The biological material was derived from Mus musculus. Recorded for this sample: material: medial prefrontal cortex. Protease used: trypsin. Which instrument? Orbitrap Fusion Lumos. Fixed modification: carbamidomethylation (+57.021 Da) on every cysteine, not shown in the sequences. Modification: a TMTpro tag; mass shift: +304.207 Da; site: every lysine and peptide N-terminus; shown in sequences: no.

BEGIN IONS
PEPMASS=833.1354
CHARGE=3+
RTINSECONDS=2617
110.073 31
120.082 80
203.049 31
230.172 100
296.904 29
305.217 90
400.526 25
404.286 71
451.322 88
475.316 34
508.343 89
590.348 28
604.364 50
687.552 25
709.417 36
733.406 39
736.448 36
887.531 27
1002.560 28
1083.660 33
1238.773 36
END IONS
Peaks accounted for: {"451.32": "y1", "709.42": "y3", "1238.77": "y5", "404.29": "b1", "475.32": "b2", "604.36": "b3", "733.41": "b4", "120.08": "immonium F", "305.22": "cleaved tag"}
Candidate: VAEEMTFFPKEEK [confident]
Modified residues: only the fixed ones | Precursor error: +3.5 ppm | Bond coverage: 7 of 12 | Protein match: Torsin-1A (Tor1a, Q9ER39) | Measured neutral mass: 2496.384 Da | Order not fixed by the main ion series: M5-F8, P9-K10